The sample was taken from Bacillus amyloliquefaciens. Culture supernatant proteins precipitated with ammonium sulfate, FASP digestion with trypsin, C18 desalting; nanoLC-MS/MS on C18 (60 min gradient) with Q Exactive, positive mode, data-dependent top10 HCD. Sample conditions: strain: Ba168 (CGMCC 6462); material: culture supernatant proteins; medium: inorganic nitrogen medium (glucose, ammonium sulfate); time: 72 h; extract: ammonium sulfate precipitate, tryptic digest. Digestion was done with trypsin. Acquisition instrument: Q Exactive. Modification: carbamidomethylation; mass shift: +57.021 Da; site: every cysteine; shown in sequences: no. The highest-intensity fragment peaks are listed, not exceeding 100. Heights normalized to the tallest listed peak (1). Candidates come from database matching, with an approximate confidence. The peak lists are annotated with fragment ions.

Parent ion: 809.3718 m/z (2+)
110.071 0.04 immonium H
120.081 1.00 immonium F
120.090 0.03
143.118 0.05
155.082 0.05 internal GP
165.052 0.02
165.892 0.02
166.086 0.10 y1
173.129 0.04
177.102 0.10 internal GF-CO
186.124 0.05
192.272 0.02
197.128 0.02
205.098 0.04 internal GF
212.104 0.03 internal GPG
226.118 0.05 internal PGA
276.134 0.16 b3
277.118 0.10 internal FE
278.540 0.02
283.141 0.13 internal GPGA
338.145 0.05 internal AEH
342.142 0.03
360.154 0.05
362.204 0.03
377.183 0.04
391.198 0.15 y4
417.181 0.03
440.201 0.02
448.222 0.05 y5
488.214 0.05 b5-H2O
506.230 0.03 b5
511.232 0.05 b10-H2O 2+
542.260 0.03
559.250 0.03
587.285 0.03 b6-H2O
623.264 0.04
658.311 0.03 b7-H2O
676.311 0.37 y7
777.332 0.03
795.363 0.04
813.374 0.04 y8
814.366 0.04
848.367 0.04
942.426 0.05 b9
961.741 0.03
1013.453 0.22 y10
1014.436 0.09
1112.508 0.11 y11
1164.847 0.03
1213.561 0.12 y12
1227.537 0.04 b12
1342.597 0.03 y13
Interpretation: AGFETVAEHPMGPGAF
Probability: 0.99
PTMs: none
Elemental formula: C73H104N18O22S
Monoisotopic mass: 1616.7293 Da
Error: -0.2 ppm
Source protein: VOC family protein (PV946_19225, A0AAP4DJY0)
Species: Bacillus amyloliquefaciens
Observed mass: 1616.729 Da
Cleavage: one end was not made by the enzyme
Stretches of unproven order: A1-F3, A7-E8, P10-M11, P13-A15